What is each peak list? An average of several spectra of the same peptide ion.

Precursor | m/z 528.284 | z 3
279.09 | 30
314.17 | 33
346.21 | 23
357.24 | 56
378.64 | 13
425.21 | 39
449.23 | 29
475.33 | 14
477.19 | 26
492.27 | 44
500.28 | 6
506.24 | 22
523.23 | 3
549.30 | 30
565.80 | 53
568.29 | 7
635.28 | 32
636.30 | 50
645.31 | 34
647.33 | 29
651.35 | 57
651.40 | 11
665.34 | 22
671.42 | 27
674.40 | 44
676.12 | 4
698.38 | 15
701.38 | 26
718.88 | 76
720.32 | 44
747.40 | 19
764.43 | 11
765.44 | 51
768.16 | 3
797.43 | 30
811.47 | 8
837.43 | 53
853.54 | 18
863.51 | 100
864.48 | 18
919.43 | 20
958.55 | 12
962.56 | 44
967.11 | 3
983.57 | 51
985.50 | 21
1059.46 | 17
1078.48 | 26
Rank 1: GWYDVVVLPIHER
Certainty: fairly confident
Mods: none; Calculated mass: 1581.8304 Da; Order not shown by the fragments: G1-V5, P9-R13
Fragment ions:
279.09 | 30 unknown
314.17 | 33 unknown
346.21 | 23 unknown
357.24 | 56 unknown
378.64 | 13 unknown
425.21 | 39 unknown
449.23 | 29 unknown
475.33 | 14 unknown
477.19 | 26 unknown
492.27 | 44 unknown
500.28 | 6 unknown
506.24 | 22 unknown
523.23 | 3 unknown
549.30 | 30 unknown
565.80 | 53 unknown
568.29 | 7 unknown
635.28 | 32 unknown
636.30 | 50 unknown
645.31 | 34 unknown
647.33 | 29 unknown
651.35 | 57 y5
651.40 | 11 unknown
665.34 | 22 unknown
671.42 | 27 unknown
674.40 | 44 unknown
676.12 | 4 unknown
698.38 | 15 unknown
701.38 | 26 unknown
718.88 | 76 unknown
720.32 | 44 b6
747.40 | 19 y6-NH3
764.43 | 11 y6
765.44 | 51 unknown
768.16 | 3 unknown
797.43 | 30 unknown
811.47 | 8 unknown
837.43 | 53 unknown
853.54 | 18 unknown
863.51 | 100 y7
864.48 | 18 unknown
919.43 | 20 unknown
958.55 | 12 unknown
962.56 | 44 y8
967.11 | 3 unknown
983.57 | 51 unknown
985.50 | 21 unknown
1059.46 | 17 unknown
1078.48 | 26 unknown

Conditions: The material is from Zea mays. Spectra were acquired by CID fragmentation.